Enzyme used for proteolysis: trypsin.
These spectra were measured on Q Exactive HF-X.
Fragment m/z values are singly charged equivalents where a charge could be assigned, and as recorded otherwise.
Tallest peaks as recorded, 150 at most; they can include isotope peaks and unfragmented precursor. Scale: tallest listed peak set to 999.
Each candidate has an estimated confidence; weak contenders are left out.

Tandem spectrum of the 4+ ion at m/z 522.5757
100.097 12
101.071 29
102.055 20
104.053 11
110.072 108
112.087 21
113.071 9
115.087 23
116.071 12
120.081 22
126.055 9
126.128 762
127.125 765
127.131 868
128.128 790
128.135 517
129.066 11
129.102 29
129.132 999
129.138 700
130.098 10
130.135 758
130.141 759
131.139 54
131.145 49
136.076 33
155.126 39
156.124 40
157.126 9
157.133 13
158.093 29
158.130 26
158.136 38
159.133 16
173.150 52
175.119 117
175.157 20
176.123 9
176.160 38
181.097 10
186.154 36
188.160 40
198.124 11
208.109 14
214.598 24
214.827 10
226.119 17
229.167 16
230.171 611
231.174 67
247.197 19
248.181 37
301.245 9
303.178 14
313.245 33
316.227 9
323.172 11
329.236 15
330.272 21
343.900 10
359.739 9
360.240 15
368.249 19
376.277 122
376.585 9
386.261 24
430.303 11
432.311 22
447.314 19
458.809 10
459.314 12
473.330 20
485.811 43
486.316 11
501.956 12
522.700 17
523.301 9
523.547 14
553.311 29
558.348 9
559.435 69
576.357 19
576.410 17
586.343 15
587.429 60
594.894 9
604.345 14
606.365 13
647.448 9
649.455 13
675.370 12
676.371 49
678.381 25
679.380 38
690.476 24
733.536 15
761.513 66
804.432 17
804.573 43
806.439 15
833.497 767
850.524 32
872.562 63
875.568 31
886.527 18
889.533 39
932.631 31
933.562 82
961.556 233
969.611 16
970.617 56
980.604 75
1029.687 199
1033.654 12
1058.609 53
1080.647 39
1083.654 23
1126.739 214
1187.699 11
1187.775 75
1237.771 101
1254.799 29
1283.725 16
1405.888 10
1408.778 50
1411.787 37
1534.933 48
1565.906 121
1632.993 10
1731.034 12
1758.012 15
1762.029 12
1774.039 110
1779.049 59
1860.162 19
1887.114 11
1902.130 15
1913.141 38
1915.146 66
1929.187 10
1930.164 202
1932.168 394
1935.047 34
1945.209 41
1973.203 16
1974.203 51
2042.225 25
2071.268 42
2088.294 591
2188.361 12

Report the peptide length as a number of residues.
10 amino acid residues.

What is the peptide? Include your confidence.
(+229.16)-K(+229.16)MDQPPQAK(+229.16)K(+229.16)
Chance of being right: 99%

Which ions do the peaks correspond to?
m/z 376.277: y1
m/z 733.536: y2
m/z 804.573: y3
m/z 932.631: y4
m/z 1029.687: y5
m/z 343.900: y5^3
m/z 1126.739: y6
m/z 1254.799: y7
m/z 587.429: b1
m/z 359.739: b2^2
m/z 833.497: b3
m/z 961.556: b4
m/z 1058.609: b5
m/z 1283.725: b7
m/z 1237.771: y7-NH3
m/z 559.435: a1
m/z 690.476: a2
m/z 933.562: a4
m/z 323.172: QPP internal
m/z 101.071: Q immonium
m/z 104.053: M immonium
m/z 230.171: tag ion
m/z 126.128: reporter ion
m/z 127.125: reporter ion
m/z 127.131: reporter ion
m/z 128.128: reporter ion
m/z 128.135: reporter ion
m/z 129.132: reporter ion
m/z 129.138: reporter ion
m/z 130.135: reporter ion
m/z 130.141: reporter ion
m/z 131.139: reporter ion
m/z 131.145: reporter ion
m/z 231.174: tag ion M+1

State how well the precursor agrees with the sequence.
With a calculated m/z of 522.5759, the error comes to -0.3 ppm.

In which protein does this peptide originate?
Heat shock 70 kDa protein 4 (HSPA4, P34932), residues 560 to 569.